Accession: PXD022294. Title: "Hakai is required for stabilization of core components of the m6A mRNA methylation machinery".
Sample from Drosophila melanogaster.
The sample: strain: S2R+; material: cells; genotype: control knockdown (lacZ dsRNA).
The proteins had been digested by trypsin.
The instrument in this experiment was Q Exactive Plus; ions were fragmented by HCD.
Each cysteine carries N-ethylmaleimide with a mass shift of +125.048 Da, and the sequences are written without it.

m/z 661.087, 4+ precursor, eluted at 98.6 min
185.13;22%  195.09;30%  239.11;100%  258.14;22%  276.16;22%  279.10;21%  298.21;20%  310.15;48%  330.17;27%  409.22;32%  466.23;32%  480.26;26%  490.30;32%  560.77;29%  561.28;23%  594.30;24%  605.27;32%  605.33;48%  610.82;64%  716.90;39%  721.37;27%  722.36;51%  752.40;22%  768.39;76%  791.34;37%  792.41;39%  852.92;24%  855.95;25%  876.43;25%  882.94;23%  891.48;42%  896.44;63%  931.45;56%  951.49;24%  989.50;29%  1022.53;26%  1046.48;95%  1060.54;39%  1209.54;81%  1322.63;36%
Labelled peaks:
490.30 → y4
605.33 → y5
768.39 → y6
931.45 → y7
466.23 → y7²⁺
1046.48 → y8
1209.54 → y9
605.27 → y9²⁺
1322.63 → y10
896.44 → y15²⁺
239.11 → b2
310.15 → b3
409.22 → b4
480.26 → b5
594.30 → b6
722.36 → b7
610.82 → b12²⁺
716.90 → b14²⁺
855.95 → b16²⁺
951.49 → y16-H2O²⁺
279.10 → internal YD
Potential peptides:
* THAVANQKPSSVVLYDYYDTNKK	99%
Mods: none
Cleavages seen: 15 of 22
Precursor neutral mass: 2640.319 Da
Residues whose order the peaks leave open: T1-H2, P9-V12, T20-K23
Probable co-eluting peptide: SQFERDLLAKEEGAEEK, 3+, precursor 660.33. Ions: y2 276.16, y7 791.34, b7 876.43, b8 989.50, b9 1060.54